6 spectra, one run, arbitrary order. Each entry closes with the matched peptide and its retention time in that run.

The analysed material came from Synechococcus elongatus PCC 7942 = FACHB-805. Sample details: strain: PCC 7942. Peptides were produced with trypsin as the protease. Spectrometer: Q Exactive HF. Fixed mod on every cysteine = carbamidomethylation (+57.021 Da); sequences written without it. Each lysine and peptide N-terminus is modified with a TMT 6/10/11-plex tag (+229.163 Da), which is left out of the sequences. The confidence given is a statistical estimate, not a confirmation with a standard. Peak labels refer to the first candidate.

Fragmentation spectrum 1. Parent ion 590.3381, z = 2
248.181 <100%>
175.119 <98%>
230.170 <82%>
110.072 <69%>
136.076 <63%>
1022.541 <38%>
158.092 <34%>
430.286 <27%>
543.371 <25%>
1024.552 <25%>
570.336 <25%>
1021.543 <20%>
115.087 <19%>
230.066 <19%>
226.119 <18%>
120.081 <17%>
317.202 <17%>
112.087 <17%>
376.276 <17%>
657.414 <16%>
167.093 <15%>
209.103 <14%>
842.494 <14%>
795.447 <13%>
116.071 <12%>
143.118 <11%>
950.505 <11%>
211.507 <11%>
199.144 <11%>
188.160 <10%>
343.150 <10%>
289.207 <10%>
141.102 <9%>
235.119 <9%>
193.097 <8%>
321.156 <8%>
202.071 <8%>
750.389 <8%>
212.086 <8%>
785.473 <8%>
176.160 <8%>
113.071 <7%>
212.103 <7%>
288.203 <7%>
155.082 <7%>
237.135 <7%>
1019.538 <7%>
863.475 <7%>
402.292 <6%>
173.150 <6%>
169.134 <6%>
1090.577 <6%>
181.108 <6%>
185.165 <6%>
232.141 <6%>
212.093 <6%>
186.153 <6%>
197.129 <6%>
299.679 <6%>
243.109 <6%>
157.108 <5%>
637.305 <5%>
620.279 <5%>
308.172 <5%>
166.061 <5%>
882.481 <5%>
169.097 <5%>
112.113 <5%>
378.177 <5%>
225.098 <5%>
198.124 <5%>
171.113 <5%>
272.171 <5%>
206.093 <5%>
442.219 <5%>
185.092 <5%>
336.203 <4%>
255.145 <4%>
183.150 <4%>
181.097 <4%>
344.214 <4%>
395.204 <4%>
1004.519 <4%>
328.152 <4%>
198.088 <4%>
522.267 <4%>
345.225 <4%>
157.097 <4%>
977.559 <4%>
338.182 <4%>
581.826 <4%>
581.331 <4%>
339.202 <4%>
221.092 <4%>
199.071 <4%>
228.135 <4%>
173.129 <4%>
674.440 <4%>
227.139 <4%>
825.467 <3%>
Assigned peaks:
y1 +R: 175.119
y2 +Y: 338.182
y3 +G: 395.204
y5 +NQ: 637.305
y6 +L: 750.389
y7 +L: 863.475
b1 +S: 317.202
b2 +L: 430.286
b3 +L: 543.371
b4 +N: 657.414
b5 +Q: 785.473
b6 +G: 842.494
y1-H2O: 157.108
y1-NH3: 158.092
y2-NH3: 321.156
y3-NH3: 378.177
y5-NH3: 620.279
b6-NH3: 825.467
a1: 289.207
a2: 402.292
p-H2O(2+): 581.331
p-NH3(2+): 581.826
imm(R-NH3): 112.087
imm(Y): 136.076
whole tag: 230.170
Candidate: SLLNQGYR
Certainty: 99%
Elution time: 34.0 minutes

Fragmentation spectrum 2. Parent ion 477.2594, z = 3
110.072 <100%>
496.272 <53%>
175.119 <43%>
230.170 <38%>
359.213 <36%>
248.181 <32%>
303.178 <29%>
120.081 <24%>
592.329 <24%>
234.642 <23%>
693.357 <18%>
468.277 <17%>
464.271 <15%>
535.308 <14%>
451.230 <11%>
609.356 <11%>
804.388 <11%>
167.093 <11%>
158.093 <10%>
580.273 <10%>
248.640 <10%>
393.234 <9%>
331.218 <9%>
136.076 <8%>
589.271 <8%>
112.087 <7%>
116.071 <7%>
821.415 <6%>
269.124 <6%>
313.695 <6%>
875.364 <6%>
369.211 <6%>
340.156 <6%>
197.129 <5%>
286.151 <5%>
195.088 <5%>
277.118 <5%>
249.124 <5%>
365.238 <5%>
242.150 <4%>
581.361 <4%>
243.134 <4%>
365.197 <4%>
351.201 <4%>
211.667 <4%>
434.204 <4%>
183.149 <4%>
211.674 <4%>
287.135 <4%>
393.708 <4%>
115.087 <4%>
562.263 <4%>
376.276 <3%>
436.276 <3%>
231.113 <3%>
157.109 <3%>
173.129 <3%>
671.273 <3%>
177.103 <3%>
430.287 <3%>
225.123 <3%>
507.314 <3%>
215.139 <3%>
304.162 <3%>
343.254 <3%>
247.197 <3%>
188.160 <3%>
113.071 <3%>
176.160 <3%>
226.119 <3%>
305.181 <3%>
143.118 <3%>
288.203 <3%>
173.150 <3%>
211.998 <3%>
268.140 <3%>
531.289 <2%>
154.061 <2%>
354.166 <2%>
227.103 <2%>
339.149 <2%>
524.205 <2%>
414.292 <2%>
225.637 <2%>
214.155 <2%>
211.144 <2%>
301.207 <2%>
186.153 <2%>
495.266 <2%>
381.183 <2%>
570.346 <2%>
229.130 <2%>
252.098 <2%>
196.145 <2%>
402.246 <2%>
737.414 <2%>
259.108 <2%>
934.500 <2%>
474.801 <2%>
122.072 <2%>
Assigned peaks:
y1 +R: 175.119
y2 +E: 304.162
y3 +F: 451.230
y3(2+): 226.119
y4 +E: 580.273
y5 +L: 693.357
y6 +Q: 821.415
y7 +L: 934.500
b1 +E: 359.213
b2 +H: 496.272
b2(2+): 248.640
b3 +L: 609.356
b3(2+): 305.181
b4 +Q: 737.414
b4(2+): 369.211
y1-H2O: 157.109
y1-NH3: 158.093
y2-H2O: 286.151
y2-NH3: 287.135
y3-NH3: 434.204
y4-H2O: 562.263
y6-NH3: 804.388
a1: 331.218
a2: 468.277
a3: 581.361
int. LQ-CO: 214.155
int. LE-CO: 215.139
int. LE-H2O: 225.123
int. LQ: 242.150
int. LE: 243.134
int. EF-CO: 249.124
int. EF-H2O: 259.108
int. EF: 277.118
imm(H): 110.072
imm(R-NH3): 112.087
imm(F): 120.081
whole tag: 230.170
Candidate: EHLQLEFER
Certainty: 99%
Elution time: 37.5 minutes

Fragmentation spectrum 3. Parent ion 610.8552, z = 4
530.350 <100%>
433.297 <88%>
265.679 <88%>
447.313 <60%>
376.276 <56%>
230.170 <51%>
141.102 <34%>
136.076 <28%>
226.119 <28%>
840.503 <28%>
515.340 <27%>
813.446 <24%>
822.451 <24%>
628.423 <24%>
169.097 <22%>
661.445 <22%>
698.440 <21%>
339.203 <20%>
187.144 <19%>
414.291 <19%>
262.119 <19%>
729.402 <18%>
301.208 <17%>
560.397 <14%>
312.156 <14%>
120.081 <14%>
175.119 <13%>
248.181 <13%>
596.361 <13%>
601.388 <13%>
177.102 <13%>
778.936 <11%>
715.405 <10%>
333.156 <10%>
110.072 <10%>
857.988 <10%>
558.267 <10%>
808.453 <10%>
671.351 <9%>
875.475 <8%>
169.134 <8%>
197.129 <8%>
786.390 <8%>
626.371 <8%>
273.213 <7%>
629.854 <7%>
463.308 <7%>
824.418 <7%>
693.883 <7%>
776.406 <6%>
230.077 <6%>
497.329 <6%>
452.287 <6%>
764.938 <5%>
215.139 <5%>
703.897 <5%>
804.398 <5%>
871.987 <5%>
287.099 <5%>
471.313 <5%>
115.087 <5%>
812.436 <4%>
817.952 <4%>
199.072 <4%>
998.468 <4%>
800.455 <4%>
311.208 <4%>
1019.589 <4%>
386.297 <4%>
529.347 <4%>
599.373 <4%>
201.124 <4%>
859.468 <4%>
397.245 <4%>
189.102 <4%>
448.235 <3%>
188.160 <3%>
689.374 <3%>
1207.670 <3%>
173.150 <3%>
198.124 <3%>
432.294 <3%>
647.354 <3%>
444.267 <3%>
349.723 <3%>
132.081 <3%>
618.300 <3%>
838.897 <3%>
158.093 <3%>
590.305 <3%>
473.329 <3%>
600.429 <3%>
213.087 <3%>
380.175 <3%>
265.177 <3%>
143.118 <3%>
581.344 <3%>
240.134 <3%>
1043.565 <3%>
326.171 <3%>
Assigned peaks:
y1 +K: 376.276
y2 +G: 433.297
y3 +P: 530.350
y3(2+): 265.679
y4 +A: 601.388
y5 +P: 698.440
y5(2+): 349.723
b1 +A: 301.208
b2 +L: 414.291
b3 +T: 515.340
b4 +L: 628.423
b6 +PD: 840.503
b9(2+) +FRD: 629.854
b10(2+) +Q: 693.883
b11(2+) +A: 729.402
b12(2+) +V: 778.936
b13(2+) +S: 822.451
b14(2+) +V: 871.987
b3-H2O: 497.329
b13-H2O(2+): 813.446
a1: 273.213
a2: 386.297
a4: 600.429
int. PA-CO: 141.102
int. PA: 169.097
int. VP-CO: 169.134
int. LT-CO: 187.144
int. VP: 197.129
int. PD: 213.087
int. LT: 215.139
int. APG: 226.119
int. LPD: 326.171
imm(F): 120.081
whole tag: 230.170
Candidate: ALTLPDFRDQAVSVPAPGK
Certainty: 99%
Elution time: 70.0 minutes

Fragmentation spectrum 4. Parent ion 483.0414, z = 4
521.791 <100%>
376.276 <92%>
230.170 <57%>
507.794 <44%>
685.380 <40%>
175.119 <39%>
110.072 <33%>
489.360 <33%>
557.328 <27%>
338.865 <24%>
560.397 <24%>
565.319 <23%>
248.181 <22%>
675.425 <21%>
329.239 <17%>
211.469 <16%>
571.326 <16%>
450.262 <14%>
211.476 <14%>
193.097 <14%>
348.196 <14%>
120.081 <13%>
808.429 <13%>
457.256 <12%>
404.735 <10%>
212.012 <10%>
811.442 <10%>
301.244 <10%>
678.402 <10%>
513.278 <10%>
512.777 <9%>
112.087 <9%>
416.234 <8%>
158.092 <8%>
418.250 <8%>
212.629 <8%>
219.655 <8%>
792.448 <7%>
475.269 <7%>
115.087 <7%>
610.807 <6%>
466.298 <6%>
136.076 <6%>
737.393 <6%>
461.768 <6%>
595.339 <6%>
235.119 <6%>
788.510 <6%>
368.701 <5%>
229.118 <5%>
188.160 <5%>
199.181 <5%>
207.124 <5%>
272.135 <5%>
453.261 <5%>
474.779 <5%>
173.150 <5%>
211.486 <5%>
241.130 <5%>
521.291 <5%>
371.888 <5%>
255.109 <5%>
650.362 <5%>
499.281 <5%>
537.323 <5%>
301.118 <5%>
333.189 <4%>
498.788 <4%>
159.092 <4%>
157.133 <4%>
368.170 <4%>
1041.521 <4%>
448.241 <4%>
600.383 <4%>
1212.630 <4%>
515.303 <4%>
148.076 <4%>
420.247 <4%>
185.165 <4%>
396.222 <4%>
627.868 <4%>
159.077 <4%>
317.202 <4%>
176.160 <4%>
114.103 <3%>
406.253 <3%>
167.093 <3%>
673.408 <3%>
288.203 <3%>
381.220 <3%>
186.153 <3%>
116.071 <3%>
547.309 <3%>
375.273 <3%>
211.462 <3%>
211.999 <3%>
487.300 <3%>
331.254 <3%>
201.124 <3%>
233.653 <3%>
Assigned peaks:
y1 +K: 376.276
y2 +L: 489.360
y3 +A: 560.397
y4 +D: 675.425
y5 +L: 788.510
b1 +V: 329.239
b2 +H: 466.298
b2(2+): 233.653
b3 +E: 595.339
b5(2+) +GR: 404.735
b6(2+) +P: 453.261
b7(2+) +H: 521.791
b7(3+): 348.196
b8(2+) +V: 571.326
b8(3+): 381.220
b9(2+) +L: 627.868
b10(2+) +D: 685.380
b10(3+): 457.256
y12-NH3(2+): 792.448
b5-NH3(2+): 396.222
b7-NH3(2+): 513.278
a1: 301.244
int. LD-CO: 201.124
int. PH-CO: 207.124
int. LD: 229.118
int. PH: 235.119
int. GRPH: 448.241
imm(H): 110.072
imm(R-NH3): 112.087
whole tag: 230.170
Candidate: VHEGRPHVLDALK
Certainty: 99%
Elution time: 29.2 minutes

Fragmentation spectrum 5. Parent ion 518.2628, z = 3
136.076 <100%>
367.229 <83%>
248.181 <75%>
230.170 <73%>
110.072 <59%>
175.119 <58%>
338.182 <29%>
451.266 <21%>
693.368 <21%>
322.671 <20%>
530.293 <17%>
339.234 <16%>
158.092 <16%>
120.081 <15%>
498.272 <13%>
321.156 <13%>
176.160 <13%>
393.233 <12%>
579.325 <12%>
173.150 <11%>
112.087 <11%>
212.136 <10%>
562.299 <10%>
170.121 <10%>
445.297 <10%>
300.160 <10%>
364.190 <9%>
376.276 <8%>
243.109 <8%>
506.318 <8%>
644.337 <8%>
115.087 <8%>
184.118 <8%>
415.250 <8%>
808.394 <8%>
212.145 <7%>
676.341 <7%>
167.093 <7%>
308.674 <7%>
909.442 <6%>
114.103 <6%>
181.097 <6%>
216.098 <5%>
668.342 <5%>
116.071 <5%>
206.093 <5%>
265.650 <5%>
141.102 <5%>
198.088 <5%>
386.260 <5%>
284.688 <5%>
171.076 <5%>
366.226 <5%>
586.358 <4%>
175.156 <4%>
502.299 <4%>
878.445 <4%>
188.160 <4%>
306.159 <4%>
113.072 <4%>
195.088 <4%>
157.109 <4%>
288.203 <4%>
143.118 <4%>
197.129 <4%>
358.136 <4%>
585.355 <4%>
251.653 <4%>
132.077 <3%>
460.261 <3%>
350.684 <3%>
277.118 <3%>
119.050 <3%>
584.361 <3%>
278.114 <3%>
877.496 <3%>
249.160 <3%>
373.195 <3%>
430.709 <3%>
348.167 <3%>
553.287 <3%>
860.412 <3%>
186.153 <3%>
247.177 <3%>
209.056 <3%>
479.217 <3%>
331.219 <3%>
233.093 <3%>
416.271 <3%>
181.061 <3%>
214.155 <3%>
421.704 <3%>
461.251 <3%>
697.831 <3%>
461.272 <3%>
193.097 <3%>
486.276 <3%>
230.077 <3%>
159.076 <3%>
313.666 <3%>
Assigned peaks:
y1 +R: 175.119
y2 +Y: 338.182
y3 +I: 451.266
y4 +Q: 579.325
y5 +N: 693.368
y6 +D: 808.394
y7 +T: 909.442
b1 +H: 367.229
b1(2+): 184.118
b2 +Y: 530.293
b2(2+): 265.650
b3 +N: 644.337
b3(2+): 322.671
b4(2+) +T: 373.195
b5 +D: 860.412
b5(2+): 430.709
y1-H2O: 157.109
y1-NH3: 158.092
y2-NH3: 321.156
y4-NH3: 562.299
y5-NH3: 676.341
b3-H2O(2+): 313.666
b4-H2O(2+): 364.190
b5-H2O(2+): 421.704
b6-NH3(2+): 479.217
a1: 339.234
a2: 502.299
int. NT-H2O: 198.088
int. NT: 216.098
int. DN: 230.077
int. NQ: 243.109
int. YN: 278.114
int. DNQ: 358.136
imm(H): 110.072
imm(R-NH3): 112.087
imm(Y): 136.076
whole tag: 230.170
Candidate: HYNTDNQIYR
Certainty: 99%
Elution time: 18.8 minutes

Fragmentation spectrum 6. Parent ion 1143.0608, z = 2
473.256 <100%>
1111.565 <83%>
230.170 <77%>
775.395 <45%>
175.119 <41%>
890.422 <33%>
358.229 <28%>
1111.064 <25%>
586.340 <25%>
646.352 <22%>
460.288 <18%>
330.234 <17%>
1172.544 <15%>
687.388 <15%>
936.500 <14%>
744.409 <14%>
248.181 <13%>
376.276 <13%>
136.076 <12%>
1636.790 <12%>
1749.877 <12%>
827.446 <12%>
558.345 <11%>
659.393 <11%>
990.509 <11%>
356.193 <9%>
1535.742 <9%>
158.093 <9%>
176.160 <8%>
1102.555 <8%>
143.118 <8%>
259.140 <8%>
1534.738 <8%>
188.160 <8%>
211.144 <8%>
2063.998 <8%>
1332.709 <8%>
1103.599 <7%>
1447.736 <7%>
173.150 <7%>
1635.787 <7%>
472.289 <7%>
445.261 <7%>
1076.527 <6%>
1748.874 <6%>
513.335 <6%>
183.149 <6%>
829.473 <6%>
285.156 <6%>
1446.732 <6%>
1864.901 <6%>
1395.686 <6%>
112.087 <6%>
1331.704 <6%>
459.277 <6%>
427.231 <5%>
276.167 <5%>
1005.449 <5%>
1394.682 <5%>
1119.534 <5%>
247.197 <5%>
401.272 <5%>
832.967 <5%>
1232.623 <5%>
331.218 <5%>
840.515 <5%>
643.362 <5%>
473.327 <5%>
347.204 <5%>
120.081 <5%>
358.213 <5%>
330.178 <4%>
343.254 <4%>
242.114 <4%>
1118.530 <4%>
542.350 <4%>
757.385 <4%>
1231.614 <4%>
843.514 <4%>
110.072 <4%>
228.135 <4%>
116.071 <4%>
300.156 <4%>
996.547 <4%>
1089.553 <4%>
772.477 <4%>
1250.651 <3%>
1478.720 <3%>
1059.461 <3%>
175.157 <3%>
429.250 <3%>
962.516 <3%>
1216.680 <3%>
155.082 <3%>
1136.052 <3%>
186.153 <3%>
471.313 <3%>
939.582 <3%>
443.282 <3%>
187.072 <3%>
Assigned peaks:
y1 +R: 175.119
y2 +T: 276.167
y3 +A: 347.204
y4 +L: 460.288
y6 +GE: 646.352
y7 +E: 775.395
y8 +D: 890.422
y9 +D: 1005.449
y10 +L: 1118.530
y11 +L: 1231.614
y12 +Y: 1394.682
b1 +Q: 358.229
b2 +D: 473.256
b3 +I: 586.340
b4 +T: 687.388
b5 +G: 744.409
y1-NH3: 158.093
y2-NH3: 259.140
y3-NH3: 330.178
y7-H2O: 757.385
y14-CH4SO: 1534.738
y15-CH4SO: 1635.787
y16-CH4SO: 1748.874
b6-CH4SO: 827.446
b7-CH4SO: 990.509
b8-CH4SO: 1103.599
b9-CH4SO: 1216.680
b10-CH4SO: 1331.704
b11-CH4SO: 1446.732
a1: 330.234
a2: 445.261
a3: 558.345
a4: 659.393
p-CH4SO(2+): 1111.064
int. EG: 187.072
int. GEL: 300.156
imm(R-NH3): 112.087
imm(Y): 136.076
whole tag: 230.170
y10 isotope: 1119.534
y11 isotope: 1232.623
b10-CH4SO isotope: 1332.709
y12 isotope: 1395.686
b11-CH4SO isotope: 1447.736
y14-CH4SO isotope: 1535.742
y15-CH4SO isotope: 1636.790
y16-CH4SO isotope: 1749.877
Candidate: QDITGM(+15.99)YLLDDEGELATR
Certainty: 99%
Elution time: 71.1 minutes